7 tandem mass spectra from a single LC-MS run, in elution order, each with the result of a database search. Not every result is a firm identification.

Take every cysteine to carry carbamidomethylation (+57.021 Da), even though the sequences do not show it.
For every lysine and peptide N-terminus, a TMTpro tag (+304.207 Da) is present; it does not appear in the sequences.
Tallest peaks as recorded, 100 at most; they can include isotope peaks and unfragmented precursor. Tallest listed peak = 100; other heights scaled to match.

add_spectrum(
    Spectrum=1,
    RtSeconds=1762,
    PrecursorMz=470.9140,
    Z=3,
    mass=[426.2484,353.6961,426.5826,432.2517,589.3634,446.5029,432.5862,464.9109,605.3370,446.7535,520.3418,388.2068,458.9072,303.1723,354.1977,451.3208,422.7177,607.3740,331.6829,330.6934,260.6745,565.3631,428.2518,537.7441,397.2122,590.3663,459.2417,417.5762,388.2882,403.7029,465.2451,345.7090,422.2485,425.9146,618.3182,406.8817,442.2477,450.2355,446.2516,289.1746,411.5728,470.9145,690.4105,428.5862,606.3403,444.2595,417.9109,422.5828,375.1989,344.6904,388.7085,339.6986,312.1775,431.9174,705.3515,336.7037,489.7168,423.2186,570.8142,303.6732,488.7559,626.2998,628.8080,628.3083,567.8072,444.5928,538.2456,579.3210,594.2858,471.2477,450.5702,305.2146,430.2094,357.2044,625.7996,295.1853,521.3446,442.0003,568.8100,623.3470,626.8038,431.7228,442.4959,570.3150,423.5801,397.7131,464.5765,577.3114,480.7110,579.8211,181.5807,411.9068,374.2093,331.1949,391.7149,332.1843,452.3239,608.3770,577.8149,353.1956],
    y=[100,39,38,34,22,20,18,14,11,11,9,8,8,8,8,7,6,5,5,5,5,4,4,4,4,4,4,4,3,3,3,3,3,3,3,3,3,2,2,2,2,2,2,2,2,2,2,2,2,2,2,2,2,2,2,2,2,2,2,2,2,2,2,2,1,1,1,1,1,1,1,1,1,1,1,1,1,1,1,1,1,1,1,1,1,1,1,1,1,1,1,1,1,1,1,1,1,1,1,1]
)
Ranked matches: not identified

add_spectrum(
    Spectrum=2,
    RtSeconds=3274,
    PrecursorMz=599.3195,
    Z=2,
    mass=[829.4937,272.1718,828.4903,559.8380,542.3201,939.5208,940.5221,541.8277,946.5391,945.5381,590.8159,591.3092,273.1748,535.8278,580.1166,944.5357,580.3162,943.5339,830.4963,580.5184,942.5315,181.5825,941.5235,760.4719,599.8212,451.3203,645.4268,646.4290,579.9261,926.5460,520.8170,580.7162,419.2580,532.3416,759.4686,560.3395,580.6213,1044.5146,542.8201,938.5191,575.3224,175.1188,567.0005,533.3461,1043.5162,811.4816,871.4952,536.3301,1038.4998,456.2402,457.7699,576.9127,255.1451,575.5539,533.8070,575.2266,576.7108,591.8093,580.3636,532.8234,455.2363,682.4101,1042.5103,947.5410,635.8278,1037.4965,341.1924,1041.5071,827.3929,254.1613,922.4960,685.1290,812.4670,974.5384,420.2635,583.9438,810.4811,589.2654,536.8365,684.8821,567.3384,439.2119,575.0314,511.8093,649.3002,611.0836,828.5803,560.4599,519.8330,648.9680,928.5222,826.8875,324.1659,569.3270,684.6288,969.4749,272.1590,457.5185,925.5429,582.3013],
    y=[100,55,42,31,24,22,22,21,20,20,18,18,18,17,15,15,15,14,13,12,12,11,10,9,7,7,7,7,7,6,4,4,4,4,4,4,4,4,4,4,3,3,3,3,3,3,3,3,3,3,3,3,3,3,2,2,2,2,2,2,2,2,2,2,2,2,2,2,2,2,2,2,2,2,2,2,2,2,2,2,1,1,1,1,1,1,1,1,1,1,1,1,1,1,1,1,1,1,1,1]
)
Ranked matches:
1. NLLNS(+79.97)PR	80%
2. other	20%
Peak labels: y1 at 175.1188, y2-H2O at 254.1613, y2-NH3 at 255.1451, y2 at 272.1718, y2 13C at 273.1748, y3-H3PO4 at 341.1924, b1 at 419.2580, b1 13C at 420.2635, y4-H3PO4 at 455.2363, b2 at 532.3416, b3 at 645.4268, b4 at 759.4686, b5-H3PO4 at 828.4903, b6-H3PO4 at 925.5429

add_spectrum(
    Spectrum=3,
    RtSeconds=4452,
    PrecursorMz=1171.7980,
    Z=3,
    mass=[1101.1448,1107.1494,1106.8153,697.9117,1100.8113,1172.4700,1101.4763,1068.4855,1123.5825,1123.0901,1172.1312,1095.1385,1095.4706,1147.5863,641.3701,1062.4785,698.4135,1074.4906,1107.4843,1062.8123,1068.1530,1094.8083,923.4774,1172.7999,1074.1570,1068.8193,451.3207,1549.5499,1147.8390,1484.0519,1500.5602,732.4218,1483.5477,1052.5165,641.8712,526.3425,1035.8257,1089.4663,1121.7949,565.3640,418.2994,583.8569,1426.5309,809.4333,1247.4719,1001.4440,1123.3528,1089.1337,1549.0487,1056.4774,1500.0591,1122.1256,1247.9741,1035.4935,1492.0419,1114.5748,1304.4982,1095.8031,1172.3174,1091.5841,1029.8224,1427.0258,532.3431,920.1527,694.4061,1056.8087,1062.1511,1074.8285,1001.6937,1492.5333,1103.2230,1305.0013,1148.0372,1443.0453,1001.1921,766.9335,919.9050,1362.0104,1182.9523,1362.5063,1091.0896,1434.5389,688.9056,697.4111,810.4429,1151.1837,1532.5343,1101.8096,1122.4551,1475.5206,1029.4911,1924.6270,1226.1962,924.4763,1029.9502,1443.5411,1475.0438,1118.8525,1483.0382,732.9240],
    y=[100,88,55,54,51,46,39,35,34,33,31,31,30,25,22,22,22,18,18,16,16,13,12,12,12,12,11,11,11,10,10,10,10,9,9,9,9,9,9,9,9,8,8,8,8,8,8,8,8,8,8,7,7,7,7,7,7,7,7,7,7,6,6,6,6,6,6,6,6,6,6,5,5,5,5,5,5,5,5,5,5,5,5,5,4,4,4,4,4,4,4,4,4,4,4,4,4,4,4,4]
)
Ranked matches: unknown

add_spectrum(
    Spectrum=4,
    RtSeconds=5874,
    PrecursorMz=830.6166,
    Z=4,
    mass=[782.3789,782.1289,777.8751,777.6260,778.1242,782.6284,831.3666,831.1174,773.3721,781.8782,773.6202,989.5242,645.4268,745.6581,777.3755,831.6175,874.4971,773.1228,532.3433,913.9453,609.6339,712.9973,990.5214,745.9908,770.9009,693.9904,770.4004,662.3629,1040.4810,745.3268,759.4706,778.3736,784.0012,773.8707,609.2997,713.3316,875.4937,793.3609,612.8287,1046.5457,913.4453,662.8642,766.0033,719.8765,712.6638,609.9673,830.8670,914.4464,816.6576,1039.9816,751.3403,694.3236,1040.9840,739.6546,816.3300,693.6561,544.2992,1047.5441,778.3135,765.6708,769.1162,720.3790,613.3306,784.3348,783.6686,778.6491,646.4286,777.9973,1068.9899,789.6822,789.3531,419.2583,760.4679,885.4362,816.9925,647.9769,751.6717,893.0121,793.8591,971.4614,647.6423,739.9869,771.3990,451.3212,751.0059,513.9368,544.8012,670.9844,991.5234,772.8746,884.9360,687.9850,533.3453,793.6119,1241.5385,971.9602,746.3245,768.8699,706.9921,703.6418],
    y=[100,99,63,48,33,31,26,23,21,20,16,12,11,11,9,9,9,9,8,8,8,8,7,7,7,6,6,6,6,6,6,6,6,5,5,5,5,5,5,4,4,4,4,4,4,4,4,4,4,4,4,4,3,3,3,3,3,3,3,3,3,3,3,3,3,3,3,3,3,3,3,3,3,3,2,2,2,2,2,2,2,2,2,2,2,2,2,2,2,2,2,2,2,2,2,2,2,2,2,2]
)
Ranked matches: no peptide assigned

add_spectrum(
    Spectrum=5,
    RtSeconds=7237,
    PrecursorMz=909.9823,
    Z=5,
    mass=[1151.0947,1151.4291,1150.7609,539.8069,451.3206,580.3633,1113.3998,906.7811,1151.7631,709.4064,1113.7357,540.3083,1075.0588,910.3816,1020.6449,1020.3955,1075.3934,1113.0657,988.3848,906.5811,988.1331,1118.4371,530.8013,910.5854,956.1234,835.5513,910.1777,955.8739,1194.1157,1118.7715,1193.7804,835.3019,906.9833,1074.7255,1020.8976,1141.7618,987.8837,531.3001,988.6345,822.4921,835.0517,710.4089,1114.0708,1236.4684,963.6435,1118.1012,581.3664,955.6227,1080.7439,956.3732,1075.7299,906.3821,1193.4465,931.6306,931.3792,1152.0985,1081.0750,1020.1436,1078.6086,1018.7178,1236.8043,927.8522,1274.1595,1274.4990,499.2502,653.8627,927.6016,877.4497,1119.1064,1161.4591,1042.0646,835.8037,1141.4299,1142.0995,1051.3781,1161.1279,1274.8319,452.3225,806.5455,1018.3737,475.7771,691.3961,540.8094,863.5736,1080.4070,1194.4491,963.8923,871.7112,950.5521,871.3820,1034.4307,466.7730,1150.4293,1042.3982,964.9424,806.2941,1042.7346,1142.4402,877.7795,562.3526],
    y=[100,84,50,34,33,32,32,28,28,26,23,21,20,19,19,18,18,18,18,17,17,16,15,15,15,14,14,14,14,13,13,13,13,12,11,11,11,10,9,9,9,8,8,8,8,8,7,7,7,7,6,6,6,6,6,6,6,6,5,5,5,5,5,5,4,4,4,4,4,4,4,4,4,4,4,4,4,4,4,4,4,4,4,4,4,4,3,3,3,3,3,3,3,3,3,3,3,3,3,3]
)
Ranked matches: unidentified

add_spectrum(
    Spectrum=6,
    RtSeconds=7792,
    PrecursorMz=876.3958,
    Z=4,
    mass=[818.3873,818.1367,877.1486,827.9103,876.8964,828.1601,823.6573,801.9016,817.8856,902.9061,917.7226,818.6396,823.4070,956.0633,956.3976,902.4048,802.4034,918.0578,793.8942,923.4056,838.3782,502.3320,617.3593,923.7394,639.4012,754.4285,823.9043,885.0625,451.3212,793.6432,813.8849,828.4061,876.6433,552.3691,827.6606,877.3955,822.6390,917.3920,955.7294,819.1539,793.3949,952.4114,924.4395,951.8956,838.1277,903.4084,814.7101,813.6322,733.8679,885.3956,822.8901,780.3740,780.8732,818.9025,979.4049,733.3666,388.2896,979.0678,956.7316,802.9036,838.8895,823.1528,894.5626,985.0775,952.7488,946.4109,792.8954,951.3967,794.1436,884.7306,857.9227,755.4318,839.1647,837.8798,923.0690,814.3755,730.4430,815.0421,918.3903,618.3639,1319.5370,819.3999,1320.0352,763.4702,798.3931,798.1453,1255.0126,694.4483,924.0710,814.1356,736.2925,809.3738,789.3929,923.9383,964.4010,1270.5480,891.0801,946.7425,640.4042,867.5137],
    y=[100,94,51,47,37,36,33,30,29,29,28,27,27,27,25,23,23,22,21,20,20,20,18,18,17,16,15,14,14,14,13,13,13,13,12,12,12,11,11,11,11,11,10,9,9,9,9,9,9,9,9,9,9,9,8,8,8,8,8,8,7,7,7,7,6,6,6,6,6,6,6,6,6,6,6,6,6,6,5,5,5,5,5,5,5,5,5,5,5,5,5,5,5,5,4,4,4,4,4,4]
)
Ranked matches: none found

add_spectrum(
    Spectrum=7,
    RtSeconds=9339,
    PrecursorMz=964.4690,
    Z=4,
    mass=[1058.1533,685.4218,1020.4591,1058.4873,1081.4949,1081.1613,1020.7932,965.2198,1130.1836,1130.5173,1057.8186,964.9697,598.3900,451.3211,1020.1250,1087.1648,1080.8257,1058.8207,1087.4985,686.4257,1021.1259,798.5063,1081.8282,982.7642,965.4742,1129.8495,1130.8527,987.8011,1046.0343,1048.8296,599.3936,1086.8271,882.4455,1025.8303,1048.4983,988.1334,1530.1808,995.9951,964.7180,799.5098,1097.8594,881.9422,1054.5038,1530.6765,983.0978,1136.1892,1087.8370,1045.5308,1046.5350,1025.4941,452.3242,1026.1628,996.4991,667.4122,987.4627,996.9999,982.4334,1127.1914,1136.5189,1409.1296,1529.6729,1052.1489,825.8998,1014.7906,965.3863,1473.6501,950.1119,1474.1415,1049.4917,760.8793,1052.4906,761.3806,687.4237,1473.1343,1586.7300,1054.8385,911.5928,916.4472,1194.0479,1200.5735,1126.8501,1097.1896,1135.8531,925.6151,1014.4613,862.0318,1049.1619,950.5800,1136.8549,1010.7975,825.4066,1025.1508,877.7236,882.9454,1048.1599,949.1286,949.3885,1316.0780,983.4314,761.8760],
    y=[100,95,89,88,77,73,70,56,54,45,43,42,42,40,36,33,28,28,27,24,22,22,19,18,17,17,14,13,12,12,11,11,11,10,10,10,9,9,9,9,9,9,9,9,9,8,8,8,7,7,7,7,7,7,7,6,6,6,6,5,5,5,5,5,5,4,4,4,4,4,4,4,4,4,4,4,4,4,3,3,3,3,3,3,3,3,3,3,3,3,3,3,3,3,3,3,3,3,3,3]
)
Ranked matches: no peptide assigned

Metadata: The material is from Plasmodium falciparum 3D7. The sample: strain: 3D7; material: schizonts; treatment: compound 2 for 2 h then washout for 15 min; extract: phosphopeptides (SMOAC TiO2 and Fe-NTA), high pH reversed-phase fraction; tmt mix: PKG-GFP control, pkg T695A and pkg T695E lines (rapamycin treated), 3 biological x 2 technical replicates; fraction: 4. The enzyme used for digestion was trypsin. Spectra were recorded on Orbitrap Eclipse using CID fragmentation.